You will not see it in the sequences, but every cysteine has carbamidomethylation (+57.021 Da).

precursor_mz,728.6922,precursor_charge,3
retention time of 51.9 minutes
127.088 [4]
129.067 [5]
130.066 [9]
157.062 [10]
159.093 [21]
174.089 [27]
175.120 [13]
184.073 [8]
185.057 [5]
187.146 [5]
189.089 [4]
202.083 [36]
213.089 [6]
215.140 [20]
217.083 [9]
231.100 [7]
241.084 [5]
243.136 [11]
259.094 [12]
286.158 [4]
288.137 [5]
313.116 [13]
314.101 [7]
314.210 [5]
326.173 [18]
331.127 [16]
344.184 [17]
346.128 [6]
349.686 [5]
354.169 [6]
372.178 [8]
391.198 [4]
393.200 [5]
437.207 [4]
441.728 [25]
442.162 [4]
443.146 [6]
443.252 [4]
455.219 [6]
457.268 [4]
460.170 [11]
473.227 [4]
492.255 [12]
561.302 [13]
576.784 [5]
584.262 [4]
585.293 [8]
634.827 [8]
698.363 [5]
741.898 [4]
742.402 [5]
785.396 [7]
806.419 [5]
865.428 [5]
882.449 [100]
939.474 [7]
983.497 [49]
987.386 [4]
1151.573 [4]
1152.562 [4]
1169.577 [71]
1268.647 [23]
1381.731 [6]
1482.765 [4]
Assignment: NSEELETLVWTPSHGLTDR, secure, 99%
Modified residues: none
Theoretical neutral mass: 2183.0495 Da
Error: +2.4 ppm
Matched intensity: 93%
Neutral mass: 2183.055 Da
Order taken from the database: N1-S2, G15-L16, T17-D18
Annotated peaks:
175.12: y1
391.20: y3
561.30: y5
698.36: y6
349.69: y6++
785.40: y7
393.20: y7++
882.45: y8
441.73: y8++
983.50: y9
492.26: y9++
1169.58: y10
585.29: y10++
1268.65: y11
634.83: y11++
1381.73: y12
741.90: y13++
806.42: y14++
202.08: b2
331.13: b3
460.17: b4
865.43: y8-NH3
1151.57: y10-H2O
1152.56: y10-NH3
576.78: y10-NH3++
184.07: b2-H2O
185.06: b2-NH3
313.12: b3-H2O
314.10: b3-NH3
442.16: b4-H2O
443.15: b4-NH3
174.09: a2
187.15: internal-TL-CO
189.09: internal-SE-CO
213.09: internal-ET-H2O
215.14: internal-TL
217.08: internal-SE
231.10: internal-ET
241.08: internal-EE-H2O
243.14: internal-EL
259.09: internal-EE
286.16: internal-VW
288.14: internal-WT
314.21: internal-TLV
326.17: internal-LET-H2O
344.18: internal-LET
346.13: internal-SEE
354.17: internal-EEL-H2O
372.18: internal-EEL
443.25: internal-ETLV
457.27: internal-LETL
473.23: internal-ELET
159.09: Imm-W
742.40: y13++ M+1

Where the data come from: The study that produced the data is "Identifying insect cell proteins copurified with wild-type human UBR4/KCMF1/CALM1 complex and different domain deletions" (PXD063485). Sample organism: Trichoplusia ni. The sample: strain: High Five cells; material: purified recombinant human UBR4/KCMF1/CALM1 complex with copurified insect proteins; extract: HisTrap affinity and size-exclusion purification. Peptides were produced with trypsin as the protease. Measured on Orbitrap Exploris 480 (HCD).